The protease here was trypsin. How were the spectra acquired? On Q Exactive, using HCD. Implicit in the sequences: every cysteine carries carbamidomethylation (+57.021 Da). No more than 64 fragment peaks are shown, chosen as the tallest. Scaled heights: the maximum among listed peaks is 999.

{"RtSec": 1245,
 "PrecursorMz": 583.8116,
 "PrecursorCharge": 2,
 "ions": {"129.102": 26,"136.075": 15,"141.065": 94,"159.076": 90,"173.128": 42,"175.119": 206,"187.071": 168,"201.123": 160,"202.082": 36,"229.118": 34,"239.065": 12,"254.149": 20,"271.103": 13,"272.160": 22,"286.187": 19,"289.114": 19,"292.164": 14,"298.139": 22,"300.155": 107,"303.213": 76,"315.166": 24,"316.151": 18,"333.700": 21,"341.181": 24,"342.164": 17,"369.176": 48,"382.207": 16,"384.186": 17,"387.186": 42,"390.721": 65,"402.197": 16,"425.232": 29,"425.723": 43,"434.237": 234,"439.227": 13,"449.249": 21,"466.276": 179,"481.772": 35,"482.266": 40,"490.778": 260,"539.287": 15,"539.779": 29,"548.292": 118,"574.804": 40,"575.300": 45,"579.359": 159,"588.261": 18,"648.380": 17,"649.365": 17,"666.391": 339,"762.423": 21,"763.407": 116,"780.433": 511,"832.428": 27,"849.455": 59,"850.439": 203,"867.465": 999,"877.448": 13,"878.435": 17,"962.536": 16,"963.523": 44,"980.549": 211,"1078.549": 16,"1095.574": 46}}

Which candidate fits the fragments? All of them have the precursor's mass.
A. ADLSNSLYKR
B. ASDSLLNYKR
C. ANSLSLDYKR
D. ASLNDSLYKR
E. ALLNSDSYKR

Candidate A: ADLSNSLYKR. Matched b and y ions per candidate: 18 for A, 6 for B, 5 for C, 11 for D and 5 for E.

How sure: high
Ion assignments:
ion	m/z
Y immonium	136.075
a2	159.076
internal-LS-CO	173.128
y1	175.119
b2	187.071
internal-LS	201.123
internal-SN	202.082
internal-DL	229.118
internal-SNS-H2O	271.103
a3	272.160
y2-NH3	286.187
internal-SNS	289.114
internal-YK	292.164
internal-DLS-H2O	298.139
b3	300.155
y2	303.213
internal-LSN	315.166
internal-DLS	316.151
y5(2+)	333.700
b4-H2O	369.176
y6-NH3(2+)	382.207
b4	387.186
y6(2+)	390.721
internal-LSNS	402.197
y7-H2O(2+)	425.232
y7-NH3(2+)	425.723
y7(2+)	434.237
y3-NH3	449.249
y3	466.276
y8-H2O(2+)	481.772
y8-NH3(2+)	482.266
y8(2+)	490.778
y9-H2O(2+)	539.287
y9-NH3(2+)	539.779
y9(2+)	548.292
precursor-H2O(2+)	574.804
precursor-NH3(2+)	575.300
y4	579.359
b6	588.261
y5-H2O	648.380
y5-NH3	649.365
y5	666.391
y6-H2O	762.423
y6-NH3	763.407
y6	780.433
y7-H2O	849.455
y7-NH3	850.439
y7	867.465
y8-H2O	962.536
y8-NH3	963.523
y8	980.549
y9-NH3	1078.549
y9	1095.574